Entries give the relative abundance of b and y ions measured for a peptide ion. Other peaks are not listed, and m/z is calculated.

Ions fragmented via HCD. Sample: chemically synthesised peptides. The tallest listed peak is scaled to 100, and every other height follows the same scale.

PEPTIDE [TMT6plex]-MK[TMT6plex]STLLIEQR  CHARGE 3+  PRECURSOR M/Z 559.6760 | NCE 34
175.119	39	y1
303.178	100	y2
359.738	6	b2++
361.211	6	b1
403.254	8	b3++
432.220	4	y3
453.778	24	b4++
510.320	48	b5++
566.862	91	b6++
623.404	37	b7++
658.388	9	y5
658.909	10	y9++
687.925	58	b8++
751.954	9	b9++
771.472	7	y6
872.520	3	y7
959.552	5	y8

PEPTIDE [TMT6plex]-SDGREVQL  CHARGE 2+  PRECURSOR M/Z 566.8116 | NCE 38
132.102	12	y1
260.160	10	y2
323.180	5	b4++
359.229	2	y3
387.701	100	b5++
437.235	37	b6++
501.264	89	b7++
645.352	4	b4
774.394	55	b5
873.463	27	b6
1001.521	6	b7

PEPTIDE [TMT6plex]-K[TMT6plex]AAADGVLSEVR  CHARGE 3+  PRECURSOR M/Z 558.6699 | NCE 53
175.119	95	y1
274.187	68	y2
294.218	17	b1++
329.736	19	b2++
365.255	19	b3++
400.773	10	b4++
403.230	4	y3
458.287	100	b5++
486.798	64	b6++
490.262	7	y4
536.332	8	b7++
587.428	8	b1
592.874	2	b8++
603.346	6	y5
658.465	4	b2
729.502	2	b3
759.436	28	y7
874.463	1	y8
915.566	9	b5
972.588	8	b6
1087.574	2	y11

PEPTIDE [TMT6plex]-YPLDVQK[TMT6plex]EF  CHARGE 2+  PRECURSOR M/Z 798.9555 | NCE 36
393.234	75	b1
490.286	4	b2
602.842	4	y8++
603.370	8	b3
651.895	8	b7++
652.387	27	y3
716.416	15	b8++
718.397	48	b4
780.445	21	y4
817.466	10	b5
879.514	43	y5
945.524	9	b6
994.541	19	y6
1107.625	9	y7
1204.677	100	y8

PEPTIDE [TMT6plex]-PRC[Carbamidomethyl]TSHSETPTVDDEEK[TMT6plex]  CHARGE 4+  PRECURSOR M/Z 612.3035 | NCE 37
242.166	2	b2++
323.503	3	b6+++
352.513	6	b7+++
376.276	100	y1
395.527	10	b8+++
416.221	7	b5++
429.210	9	b9+++
484.750	43	b6++
505.318	77	y2
528.266	30	b7++
592.788	72	b8++
643.311	49	b9++
691.838	5	b10++
742.362	14	b11++
744.402	3	b4
749.388	23	y4
831.434	11	b5
864.415	31	y5
906.923	5	b14++
963.483	6	y6
968.493	9	b6
1184.568	5	b8
1285.616	3	b9

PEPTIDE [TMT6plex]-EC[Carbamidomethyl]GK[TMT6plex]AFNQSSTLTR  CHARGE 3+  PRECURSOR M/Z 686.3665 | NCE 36
175.119	100	y1
276.167	12	y2
359.213	30	b1
389.251	5	y3
467.265	32	b4++
490.298	8	y4
502.784	41	b5++
519.243	13	b2
576.318	34	b6++
577.330	28	y5
633.339	62	b7++
664.362	30	y6
697.369	36	b8++
740.885	29	b9++
769.928	17	y12++
784.401	32	b10++
792.421	22	y7
834.924	36	b11++
849.943	33	y13++
891.466	20	b12++
906.464	39	y8
941.990	53	b13++
1053.532	22	y9
1124.569	24	y10

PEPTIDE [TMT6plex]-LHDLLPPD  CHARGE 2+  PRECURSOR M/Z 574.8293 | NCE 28
231.098	18	y2
328.150	100	y3
343.254	1	b1
354.716	12	b4++
411.258	9	b5++
441.234	1	y4
459.784	4	b6++
480.313	2	b2
595.340	12	b3
708.424	29	b4
821.508	75	b5